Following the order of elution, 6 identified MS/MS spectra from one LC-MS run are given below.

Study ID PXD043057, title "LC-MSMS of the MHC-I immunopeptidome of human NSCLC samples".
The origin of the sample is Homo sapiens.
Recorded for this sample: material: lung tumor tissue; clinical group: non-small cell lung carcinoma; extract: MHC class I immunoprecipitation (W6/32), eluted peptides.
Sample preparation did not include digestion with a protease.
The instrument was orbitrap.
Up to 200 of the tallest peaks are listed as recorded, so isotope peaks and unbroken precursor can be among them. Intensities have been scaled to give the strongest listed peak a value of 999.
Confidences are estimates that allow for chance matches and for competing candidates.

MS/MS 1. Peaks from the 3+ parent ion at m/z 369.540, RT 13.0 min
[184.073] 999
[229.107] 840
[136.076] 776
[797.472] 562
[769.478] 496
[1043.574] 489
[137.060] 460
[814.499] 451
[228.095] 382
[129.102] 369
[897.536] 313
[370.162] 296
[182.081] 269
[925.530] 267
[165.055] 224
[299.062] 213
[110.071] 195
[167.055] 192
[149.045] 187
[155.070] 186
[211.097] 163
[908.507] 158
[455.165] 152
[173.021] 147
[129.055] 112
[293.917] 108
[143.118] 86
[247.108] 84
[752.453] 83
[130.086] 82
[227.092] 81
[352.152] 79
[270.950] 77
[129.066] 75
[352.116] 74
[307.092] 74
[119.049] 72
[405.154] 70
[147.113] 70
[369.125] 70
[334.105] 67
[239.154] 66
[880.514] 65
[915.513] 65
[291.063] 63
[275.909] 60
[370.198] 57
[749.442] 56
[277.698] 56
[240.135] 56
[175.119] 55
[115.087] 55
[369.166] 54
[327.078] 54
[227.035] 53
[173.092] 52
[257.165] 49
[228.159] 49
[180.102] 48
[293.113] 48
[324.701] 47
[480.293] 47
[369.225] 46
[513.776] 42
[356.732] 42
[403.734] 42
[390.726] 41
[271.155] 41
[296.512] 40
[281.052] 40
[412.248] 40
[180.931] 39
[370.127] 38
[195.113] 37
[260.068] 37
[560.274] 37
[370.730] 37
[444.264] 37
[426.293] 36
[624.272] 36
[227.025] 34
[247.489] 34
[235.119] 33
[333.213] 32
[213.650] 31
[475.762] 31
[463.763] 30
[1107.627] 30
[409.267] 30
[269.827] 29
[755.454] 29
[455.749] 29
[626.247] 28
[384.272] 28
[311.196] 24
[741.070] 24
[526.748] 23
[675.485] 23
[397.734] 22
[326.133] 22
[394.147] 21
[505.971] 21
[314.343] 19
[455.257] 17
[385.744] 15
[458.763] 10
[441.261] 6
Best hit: RLRKEGGQY (prob. 0.98)
Mods: none
Molecular formula: C47H79N17O14
Share of listed intensity explained: 25%
What each peak is: 136.076: imm(Y), 797.472: b7, 769.478: a7, 897.536: a8, 182.081: y1, 925.530: b8, 908.507: b8-NH3, 277.698: b4++, 293.113: y2-NH3, 390.726: b7-NH3++, 426.293: b3, 333.213: b5-H2O++, 213.650: b3++, 475.762: y8++, 409.267: b3-NH3

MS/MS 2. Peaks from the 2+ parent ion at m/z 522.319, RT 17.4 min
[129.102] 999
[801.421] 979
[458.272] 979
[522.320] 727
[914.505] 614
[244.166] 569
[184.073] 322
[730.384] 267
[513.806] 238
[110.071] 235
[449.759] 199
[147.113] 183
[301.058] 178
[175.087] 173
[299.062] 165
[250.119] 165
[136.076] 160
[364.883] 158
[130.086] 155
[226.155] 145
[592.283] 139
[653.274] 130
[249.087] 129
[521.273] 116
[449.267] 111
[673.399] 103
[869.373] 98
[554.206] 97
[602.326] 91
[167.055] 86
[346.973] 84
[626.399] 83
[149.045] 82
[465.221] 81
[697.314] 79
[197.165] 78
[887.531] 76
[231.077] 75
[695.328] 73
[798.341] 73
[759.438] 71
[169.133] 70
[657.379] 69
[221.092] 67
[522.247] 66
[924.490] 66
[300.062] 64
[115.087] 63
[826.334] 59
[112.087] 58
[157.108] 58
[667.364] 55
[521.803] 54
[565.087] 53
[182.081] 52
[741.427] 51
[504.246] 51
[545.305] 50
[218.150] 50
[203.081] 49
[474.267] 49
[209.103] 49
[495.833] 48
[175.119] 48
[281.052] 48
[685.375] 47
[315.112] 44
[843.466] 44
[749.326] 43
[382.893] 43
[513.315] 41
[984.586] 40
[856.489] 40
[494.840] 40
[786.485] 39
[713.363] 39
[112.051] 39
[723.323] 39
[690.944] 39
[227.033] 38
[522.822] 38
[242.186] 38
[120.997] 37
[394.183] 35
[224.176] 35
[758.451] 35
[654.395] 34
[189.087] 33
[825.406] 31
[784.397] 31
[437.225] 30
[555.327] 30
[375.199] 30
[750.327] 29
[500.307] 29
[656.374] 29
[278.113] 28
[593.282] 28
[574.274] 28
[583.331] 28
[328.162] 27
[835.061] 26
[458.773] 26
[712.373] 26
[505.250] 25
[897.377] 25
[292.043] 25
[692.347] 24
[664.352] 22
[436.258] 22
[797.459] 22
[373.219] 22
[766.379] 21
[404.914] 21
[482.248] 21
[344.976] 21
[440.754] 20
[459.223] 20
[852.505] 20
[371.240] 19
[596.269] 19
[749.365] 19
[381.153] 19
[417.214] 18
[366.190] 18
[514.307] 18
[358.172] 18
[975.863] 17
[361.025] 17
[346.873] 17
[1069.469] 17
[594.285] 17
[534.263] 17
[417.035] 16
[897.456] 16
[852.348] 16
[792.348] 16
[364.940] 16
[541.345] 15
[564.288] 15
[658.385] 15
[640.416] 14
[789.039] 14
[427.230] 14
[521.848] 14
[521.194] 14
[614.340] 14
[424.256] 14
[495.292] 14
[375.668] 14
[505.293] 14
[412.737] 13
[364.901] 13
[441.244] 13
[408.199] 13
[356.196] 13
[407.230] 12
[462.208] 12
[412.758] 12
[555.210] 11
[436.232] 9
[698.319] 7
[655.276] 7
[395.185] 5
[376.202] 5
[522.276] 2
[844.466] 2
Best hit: RTLPSVSRK (prob. 0.90)
Mods: none
Molecular formula: C44H82N16O13
Share of listed intensity explained: 23%
What each peak is: 129.102: y1-H2O, 522.320: precursor++, 513.806: precursor-NH3++, 147.113: y1, 130.086: y1-NH3, 449.267: b8++, 673.399: y6, 626.399: a6, 887.531: y8, 112.087: imm(R-NH3), 741.427: b7, 513.315: precursor-H2O++, 786.485: y7, 522.822: precursor++ M+1, 654.395: b6, 555.327: b5, 656.374: y6-NH3, 373.219: y3-NH3, 440.754: b8-NH3++, 371.240: b3, 514.307: precursor-NH3++ M+1

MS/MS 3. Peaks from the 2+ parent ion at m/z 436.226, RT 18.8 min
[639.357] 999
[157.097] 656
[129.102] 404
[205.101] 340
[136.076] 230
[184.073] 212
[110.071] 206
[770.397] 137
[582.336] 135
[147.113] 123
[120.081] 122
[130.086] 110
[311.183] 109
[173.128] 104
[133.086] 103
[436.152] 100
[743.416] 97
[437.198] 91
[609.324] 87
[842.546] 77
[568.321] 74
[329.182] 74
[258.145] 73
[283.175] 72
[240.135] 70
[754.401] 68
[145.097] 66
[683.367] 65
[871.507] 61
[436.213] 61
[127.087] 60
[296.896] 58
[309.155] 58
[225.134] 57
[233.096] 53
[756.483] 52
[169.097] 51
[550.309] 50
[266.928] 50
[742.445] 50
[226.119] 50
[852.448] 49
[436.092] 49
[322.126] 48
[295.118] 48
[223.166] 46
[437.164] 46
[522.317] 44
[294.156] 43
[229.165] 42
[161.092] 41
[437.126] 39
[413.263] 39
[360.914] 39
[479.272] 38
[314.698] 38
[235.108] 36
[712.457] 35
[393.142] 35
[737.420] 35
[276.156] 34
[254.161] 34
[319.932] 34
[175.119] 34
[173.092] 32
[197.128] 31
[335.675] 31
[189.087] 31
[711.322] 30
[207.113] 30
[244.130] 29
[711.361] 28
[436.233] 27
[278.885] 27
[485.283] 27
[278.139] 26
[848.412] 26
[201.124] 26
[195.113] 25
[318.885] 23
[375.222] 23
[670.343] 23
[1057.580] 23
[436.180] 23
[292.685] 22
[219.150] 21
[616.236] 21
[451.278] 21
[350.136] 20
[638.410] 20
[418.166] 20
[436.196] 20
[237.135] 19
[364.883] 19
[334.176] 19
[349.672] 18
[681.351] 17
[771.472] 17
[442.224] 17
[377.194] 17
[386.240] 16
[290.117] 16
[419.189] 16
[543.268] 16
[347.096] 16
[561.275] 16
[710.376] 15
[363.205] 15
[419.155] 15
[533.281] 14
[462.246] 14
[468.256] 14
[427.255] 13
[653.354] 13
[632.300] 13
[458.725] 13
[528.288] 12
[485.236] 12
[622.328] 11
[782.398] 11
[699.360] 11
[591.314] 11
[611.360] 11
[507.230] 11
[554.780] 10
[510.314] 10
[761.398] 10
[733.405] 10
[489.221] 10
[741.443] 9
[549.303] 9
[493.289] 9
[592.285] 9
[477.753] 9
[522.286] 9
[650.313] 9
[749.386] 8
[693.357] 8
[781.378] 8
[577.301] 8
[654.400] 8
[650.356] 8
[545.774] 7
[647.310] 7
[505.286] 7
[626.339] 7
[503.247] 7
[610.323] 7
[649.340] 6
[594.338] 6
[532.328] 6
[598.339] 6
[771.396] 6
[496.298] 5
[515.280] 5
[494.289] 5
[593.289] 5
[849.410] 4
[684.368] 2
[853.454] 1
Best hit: TMGPRPAAA (prob. 0.99)
Mods: none
Molecular formula: C36H62N12O11S
Share of listed intensity explained: 28%
What each peak is: 639.357: y7, 205.101: a2, 770.397: y8, 582.336: y6, 311.183: internal GPR, 329.182: y4, 240.135: internal PAA, 754.401: a8, 683.367: a7, 233.096: b2, 161.092: y2, 711.361: b7, 485.283: y5, 442.224: internal MGPR, 377.194: y8-NH3++, 290.117: b3, 543.268: b5, 468.256: y5-NH3, 622.328: y7-NH3, 782.398: b8, 493.289: internal PRPAA, 693.357: b7-H2O, 771.396: y8 M+1, 515.280: a5, 494.289: internal PRPAA M+1, 684.368: a7 M+1

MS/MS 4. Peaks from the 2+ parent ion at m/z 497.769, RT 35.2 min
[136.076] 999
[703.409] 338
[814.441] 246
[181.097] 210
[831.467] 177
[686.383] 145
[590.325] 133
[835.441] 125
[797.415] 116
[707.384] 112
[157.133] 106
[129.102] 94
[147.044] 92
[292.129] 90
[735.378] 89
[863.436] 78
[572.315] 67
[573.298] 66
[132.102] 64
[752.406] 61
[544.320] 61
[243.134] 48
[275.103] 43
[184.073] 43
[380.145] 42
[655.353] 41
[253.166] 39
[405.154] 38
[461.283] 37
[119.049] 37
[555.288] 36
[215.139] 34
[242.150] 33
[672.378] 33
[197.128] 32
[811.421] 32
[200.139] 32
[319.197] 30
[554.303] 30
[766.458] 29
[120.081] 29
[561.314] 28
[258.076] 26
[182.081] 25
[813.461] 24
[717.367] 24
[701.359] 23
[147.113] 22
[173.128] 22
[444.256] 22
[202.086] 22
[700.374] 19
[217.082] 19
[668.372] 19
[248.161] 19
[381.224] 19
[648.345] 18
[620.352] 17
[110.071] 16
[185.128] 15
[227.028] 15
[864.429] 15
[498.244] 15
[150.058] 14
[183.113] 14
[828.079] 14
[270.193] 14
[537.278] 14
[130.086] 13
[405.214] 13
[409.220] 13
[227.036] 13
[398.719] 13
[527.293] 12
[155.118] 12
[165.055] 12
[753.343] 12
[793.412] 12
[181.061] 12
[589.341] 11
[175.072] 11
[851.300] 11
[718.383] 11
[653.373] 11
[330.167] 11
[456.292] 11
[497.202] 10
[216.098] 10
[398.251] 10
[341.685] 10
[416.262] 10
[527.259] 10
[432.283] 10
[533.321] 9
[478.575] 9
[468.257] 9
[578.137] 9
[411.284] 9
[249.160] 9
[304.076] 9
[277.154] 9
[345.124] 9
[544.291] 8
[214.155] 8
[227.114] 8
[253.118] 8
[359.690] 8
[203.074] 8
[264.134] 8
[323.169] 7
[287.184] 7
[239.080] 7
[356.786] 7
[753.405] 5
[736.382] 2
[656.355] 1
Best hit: YQIRSSQL (prob. 0.99)
Mods: none
Molecular formula: C43H71N13O14
Share of listed intensity explained: 60%
What each peak is: 136.076: imm(Y), 703.409: y6, 814.441: y7-NH3, 831.467: y7, 686.383: y6-NH3, 590.325: y5, 835.441: a7, 707.384: a6, 292.129: b2, 735.378: b6, 863.436: b7, 572.315: y5-H2O, 573.298: y5-NH3, 132.102: y1, 243.134: y2-NH3, 275.103: b2-NH3, 242.150: y2-H2O, 561.314: b4, 813.461: y7-H2O, 717.367: b6-H2O, 444.256: internal IRSS, 648.345: b5, 620.352: a5, 270.193: internal IR, 405.214: b3, 175.072: internal SS, 330.167: y3-NH3, 216.098: internal SQ, 398.251: internal QIR, 533.321: a4, 544.291: b4-NH3, 264.134: a2, 736.382: b6 M+1

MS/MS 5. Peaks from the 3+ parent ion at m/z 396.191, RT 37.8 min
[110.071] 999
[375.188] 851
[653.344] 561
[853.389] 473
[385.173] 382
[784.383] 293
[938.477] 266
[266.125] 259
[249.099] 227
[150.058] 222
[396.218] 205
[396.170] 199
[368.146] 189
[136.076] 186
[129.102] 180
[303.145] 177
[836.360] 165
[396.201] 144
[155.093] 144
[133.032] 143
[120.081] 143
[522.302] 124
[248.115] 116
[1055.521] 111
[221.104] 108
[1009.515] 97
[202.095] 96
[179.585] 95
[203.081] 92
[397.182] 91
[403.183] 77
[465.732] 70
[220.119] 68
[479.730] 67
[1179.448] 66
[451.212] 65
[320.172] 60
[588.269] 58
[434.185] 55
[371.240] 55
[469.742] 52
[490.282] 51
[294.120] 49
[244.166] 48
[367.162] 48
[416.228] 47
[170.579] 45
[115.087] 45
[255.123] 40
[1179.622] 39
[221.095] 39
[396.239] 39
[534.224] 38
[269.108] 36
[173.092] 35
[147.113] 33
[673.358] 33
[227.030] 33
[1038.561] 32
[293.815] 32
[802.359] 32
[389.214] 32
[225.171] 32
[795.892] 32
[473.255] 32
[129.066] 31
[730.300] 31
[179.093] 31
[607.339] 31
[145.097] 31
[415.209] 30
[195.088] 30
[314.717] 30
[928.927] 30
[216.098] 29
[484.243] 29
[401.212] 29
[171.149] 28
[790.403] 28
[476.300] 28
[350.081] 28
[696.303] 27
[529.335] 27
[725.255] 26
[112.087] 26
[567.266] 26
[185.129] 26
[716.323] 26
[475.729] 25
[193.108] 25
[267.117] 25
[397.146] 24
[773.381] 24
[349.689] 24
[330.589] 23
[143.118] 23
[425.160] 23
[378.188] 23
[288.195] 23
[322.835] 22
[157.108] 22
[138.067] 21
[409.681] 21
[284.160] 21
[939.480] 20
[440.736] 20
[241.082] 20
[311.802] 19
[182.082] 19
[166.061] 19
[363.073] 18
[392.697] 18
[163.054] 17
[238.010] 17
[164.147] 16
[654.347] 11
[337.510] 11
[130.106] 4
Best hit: HQHMYRLAM (prob. 0.99)
Mods: none
Molecular formula: C51H79N17O12S2
Share of listed intensity explained: 53%
What each peak is: 110.071: imm(H), 375.188: a3, 653.344: y5, 853.389: b6, 385.173: b3-H2O, 784.383: y6, 266.125: b2, 249.099: b2-NH3, 150.058: y1, 136.076: imm(Y), 836.360: b6-NH3, 248.115: b2-H2O, 202.095: b3++, 403.183: b3, 451.212: internal MYR, 320.172: internal YR, 588.269: internal HMYR, 490.282: y4, 221.095: y2, 534.224: b4, 269.108: internal HM, 473.255: y4-NH3, 112.087: imm(R-NH3), 185.129: internal LA, 392.697: y6++, 654.347: y5 M+1

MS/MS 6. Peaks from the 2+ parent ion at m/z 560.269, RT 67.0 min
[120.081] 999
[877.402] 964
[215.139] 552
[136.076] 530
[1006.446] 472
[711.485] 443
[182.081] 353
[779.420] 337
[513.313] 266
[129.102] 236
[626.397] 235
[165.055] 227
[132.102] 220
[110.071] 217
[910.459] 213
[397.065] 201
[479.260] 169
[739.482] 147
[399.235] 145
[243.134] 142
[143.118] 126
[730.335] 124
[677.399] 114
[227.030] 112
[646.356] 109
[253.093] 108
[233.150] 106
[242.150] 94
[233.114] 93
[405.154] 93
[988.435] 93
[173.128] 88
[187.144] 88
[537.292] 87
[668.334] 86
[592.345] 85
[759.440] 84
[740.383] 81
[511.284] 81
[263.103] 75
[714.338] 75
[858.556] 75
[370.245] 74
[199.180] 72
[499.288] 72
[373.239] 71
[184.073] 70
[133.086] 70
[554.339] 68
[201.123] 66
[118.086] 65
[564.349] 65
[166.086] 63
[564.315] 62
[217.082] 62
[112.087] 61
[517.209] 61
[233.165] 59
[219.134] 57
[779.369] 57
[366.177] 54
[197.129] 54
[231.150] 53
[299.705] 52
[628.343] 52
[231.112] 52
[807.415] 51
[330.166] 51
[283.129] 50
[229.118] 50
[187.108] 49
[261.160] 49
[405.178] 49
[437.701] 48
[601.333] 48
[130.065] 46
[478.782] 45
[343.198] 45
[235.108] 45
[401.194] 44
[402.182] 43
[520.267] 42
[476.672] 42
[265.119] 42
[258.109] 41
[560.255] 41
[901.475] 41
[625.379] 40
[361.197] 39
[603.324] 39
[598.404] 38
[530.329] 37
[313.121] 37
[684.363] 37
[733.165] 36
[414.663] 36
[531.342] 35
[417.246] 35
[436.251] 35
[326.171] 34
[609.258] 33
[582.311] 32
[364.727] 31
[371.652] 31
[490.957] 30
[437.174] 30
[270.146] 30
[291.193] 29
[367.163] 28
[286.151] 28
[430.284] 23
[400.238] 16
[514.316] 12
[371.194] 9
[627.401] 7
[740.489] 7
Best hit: LEFGRGFMY (prob. 0.99)
Mods: none
Molecular formula: C53H74N12O13S
Share of listed intensity explained: 39%
What each peak is: 120.081: imm(F), 877.402: y7, 215.139: a2, 136.076: imm(Y), 1006.446: y8, 182.081: y1, 779.420: a7, 243.134: b2, 730.335: y6, 988.435: y8-H2O, 112.087: imm(R-NH3), 517.209: y4, 807.415: b7, 361.197: internal FGR, 603.324: b5, 313.121: y2